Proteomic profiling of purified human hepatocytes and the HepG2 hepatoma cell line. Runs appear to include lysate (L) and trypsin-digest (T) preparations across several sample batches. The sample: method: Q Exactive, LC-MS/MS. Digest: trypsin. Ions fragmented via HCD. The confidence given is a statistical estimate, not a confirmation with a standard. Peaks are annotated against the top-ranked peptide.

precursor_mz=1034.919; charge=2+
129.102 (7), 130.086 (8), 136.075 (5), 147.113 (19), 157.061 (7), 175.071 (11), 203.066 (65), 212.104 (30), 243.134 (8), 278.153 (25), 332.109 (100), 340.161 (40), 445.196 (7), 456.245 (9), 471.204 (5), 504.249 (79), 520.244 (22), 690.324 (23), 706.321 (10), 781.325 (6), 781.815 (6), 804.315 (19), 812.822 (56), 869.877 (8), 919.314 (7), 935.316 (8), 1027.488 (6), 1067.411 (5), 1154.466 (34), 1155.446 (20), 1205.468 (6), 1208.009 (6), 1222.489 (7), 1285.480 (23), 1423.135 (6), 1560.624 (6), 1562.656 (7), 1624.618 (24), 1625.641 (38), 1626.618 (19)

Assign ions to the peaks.
332.11 is b3+, 504.25 is y4+, 203.07 is b2+, 812.82 is y13++, 340.16 is PNQ internal, 1154.47 is y9+, 212.10 is PN internal, 278.15 is y2+, 1624.62 is y13+, 690.32 is y5+, 1285.48 is y10+, 804.32 is y13-NH3++, 147.11 is y1+, 175.07 is a2+, 243.13 is EL internal, 130.09 is y1-NH3+, 445.20 is b4+, 129.10 is y1-H2O+, 1067.41 is y8+, 471.20 is PNQM internal

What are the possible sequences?
SDELPNQMSM(ox)DDWPEMK
P(correct): 98%
Not ruled out: n/a

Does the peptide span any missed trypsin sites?
None were missed.

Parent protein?
Alpha-methylacyl-CoA racemase (AMACR, Q9UHK6), residues 252 to 268.

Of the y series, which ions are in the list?
y1, y2, y4, y5, y8, y9, y10 and y13.

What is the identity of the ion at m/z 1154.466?
m/z 1154.466, ion y9+, the last 9 residues (SMDDWPEMK), charge 1+.